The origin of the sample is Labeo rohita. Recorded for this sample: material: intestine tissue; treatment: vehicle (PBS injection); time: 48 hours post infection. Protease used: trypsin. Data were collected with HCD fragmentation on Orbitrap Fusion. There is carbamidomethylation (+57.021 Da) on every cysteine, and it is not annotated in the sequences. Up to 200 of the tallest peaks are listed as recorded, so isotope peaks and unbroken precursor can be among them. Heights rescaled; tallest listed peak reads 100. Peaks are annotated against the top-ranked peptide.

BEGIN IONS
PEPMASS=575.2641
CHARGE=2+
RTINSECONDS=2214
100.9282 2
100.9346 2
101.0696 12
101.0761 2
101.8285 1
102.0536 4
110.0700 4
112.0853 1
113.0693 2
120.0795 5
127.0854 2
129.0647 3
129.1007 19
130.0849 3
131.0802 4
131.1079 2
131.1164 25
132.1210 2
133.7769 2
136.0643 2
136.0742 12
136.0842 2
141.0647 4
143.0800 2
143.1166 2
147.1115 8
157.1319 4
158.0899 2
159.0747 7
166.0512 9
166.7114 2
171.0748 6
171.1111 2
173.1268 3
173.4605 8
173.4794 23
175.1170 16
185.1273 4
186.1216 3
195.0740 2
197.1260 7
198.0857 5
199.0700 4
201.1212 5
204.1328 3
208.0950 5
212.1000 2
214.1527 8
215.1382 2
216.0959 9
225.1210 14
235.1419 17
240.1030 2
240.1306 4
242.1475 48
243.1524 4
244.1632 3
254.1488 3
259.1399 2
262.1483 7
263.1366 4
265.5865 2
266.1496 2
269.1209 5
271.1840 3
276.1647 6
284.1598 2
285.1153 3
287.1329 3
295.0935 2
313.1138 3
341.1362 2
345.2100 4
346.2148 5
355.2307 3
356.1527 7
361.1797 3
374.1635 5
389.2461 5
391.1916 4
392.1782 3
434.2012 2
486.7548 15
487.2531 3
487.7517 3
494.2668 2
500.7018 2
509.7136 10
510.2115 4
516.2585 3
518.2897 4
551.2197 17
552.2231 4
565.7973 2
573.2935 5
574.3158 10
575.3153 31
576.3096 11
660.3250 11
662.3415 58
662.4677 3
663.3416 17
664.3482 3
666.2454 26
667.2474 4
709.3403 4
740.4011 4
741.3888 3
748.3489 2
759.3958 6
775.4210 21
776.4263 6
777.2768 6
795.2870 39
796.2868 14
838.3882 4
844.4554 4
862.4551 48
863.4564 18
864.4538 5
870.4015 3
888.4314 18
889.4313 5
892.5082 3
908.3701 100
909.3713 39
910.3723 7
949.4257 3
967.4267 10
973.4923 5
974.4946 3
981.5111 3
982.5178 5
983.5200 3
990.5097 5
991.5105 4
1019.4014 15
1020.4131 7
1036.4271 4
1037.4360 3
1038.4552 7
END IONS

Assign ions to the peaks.
175.1170 y1 | 262.1483 y2 | 391.1916 y3 | 551.2197 y4 | 666.2454 y5 | 795.2870 y6 | 908.3701 y7 | 1036.4271 y8 | 242.1475 b2 | 355.2307 b3 | 158.0899 y1-NH3 | 374.1635 y3-NH3 | 777.2768 y6-H2O | 1019.4014 y8-NH3 | 509.7136 y8-H2O^2+ | 225.1210 b2-NH3 | 214.1527 a2 | 101.0696 immonium Q | 102.0536 immonium E | 112.0853 immonium R-NH3 | 243.1524 b2 isotope | 510.2115 y8-H2O^2+ isotope | 552.2231 y4 isotope | 667.2474 y5 isotope | 796.2868 y6 isotope | 909.3713 y7 isotope | 910.3723 y7 2nd isotope | 1020.4131 y8-NH3 isotope | 1037.4360 y8 isotope

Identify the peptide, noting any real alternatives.
LQIEDCESR (confidence 99%)
Probably co-isolated: ASQSLSGEITR, charge 2, m/z 574.80; its peaks: 159.0747 b2 | 276.1647 y2 | 287.1329 b3 | 389.2461 y3 | 518.2897 y4 | 662.3415 y6 | 775.4210 y7 | 862.4551 y8 | 990.5097 y9